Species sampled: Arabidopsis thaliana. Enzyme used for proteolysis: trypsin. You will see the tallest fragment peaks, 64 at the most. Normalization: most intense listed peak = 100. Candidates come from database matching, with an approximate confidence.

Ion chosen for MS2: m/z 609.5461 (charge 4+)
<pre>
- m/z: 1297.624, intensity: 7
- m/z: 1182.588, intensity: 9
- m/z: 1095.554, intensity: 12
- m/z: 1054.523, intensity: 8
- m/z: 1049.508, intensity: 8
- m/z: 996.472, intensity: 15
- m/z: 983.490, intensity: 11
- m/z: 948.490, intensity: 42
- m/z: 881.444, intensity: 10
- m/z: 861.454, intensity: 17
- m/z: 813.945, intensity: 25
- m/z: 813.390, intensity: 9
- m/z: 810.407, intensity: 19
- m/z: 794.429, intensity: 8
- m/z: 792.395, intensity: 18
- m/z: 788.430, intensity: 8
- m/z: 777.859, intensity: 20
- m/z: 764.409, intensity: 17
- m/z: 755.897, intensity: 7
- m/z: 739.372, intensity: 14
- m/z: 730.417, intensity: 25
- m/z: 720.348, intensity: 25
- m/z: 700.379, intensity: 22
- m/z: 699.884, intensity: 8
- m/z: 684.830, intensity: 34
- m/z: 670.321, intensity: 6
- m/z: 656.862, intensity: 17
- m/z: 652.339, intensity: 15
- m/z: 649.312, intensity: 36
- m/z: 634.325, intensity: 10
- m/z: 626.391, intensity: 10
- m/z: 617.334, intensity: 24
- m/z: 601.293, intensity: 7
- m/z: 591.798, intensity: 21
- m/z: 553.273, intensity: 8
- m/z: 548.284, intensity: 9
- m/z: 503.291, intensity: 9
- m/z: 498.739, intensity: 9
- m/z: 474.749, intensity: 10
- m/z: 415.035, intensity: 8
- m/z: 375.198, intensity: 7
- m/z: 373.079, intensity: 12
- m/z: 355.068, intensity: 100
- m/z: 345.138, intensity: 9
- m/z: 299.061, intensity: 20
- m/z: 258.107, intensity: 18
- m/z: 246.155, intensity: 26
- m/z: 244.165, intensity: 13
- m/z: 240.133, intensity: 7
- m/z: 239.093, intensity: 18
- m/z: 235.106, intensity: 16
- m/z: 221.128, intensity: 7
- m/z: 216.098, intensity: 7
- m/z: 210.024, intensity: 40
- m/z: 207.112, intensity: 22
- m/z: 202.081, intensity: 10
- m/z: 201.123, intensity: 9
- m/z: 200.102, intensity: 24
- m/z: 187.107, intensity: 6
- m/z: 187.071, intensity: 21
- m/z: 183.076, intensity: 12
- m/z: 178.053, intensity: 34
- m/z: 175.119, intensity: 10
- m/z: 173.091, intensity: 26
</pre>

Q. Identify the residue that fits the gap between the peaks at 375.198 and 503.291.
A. Spacing 128.093 -> lysine (K), residue mass 128.095.

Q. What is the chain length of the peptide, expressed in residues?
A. Number of residues: 24.

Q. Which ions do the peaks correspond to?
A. 175.119 (y1 +R), 246.155 (y2 +A), 375.198 (y3 +E), 503.291 (y4 +K), 617.334 (y5 +N), 730.417 (y6 +L), 861.454 (y7 +M), 948.490 (y8 +S), 474.749 (y8 2+), 1095.554 (y9 +F), 548.284 (y9 2+), 1182.588 (y10 +S), 591.798 (y10 2+), 1297.624 (y11 +D), 649.312 (y11 2+), 684.830 (y12 2+ +A), 720.348 (y13 2+ +A), 777.859 (y14 2+ +D), 216.098 (b3 +GAS), 553.273 (b6 +LHS), 652.339 (b7 +V), 739.372 (b8 +S), 810.407 (b9 +A), 881.444 (b10 +A), 996.472 (b11 +D), 498.739 (b11 2+), 634.325 (b7-H2O), 792.395 (b9-H2O), 187.071 (internal AD), 187.107 (internal SV), 201.123 (internal SL), 207.112 (internal SF-CO), 235.106 (internal SF), 258.107 (internal AAD), 345.138 (internal SAAD)

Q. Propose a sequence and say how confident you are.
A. GASLHSVSAADAADSFSMLNKEAR
Probability: 99%

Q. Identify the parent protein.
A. UTP:RNA uridylyltransferase 1 (URT1, O64642), residues 318 to 341; number of other genes with the same peptide: 3.